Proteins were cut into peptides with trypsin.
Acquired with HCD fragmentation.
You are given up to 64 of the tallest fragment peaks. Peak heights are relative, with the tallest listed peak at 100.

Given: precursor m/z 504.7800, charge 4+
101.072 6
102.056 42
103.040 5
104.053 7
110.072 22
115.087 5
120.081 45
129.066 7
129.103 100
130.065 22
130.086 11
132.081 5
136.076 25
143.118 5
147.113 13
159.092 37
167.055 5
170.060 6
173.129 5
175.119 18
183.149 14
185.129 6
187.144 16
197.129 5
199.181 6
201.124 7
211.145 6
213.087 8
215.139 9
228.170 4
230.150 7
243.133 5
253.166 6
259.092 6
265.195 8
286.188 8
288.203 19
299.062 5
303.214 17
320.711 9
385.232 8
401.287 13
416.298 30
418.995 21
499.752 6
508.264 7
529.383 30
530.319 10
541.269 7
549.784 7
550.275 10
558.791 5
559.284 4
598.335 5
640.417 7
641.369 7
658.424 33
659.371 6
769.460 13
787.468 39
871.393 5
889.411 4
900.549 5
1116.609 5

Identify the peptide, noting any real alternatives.
KVTKEQWDTIEELIRK
Confidence in the match: 90%

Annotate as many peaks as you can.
{"147.113": "y1 +K", "303.214": "y2 +R", "416.298": "y3 +I", "529.383": "y4 +L", "265.195": "y4^2", "658.424": "y5 +E", "787.468": "y6 +E", "900.549": "y7 +I", "228.170": "b2 +KV", "508.264": "b8^2", "558.791": "b9^2 +T", "129.103": "y1-H2O", "130.086": "y1-NH3", "286.188": "y2-NH3", "640.417": "y5-H2O", "320.711": "y5-H2O^2", "769.460": "y6-H2O", "385.232": "y6-H2O^2", "211.145": "b2-NH3", "499.752": "b8-NH3^2", "549.784": "b9-H2O^2", "550.275": "b9-NH3^2", "101.072": "imm. Q", "102.056": "imm. E", "159.092": "imm. W"}

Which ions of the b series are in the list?
b2, b8 and b9.

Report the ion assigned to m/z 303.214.
It is y2 at m/z 303.214: the last 2 residues (RK), charge 1+.

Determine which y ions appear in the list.
y1, y2, y3, y4, y5, y6 and y7.

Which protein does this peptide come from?
2,4-dienoyl-CoA reductase [(3E)-enoyl-CoA-producing], mitochondrial (DECR1, Q16698), residues 316 to 331.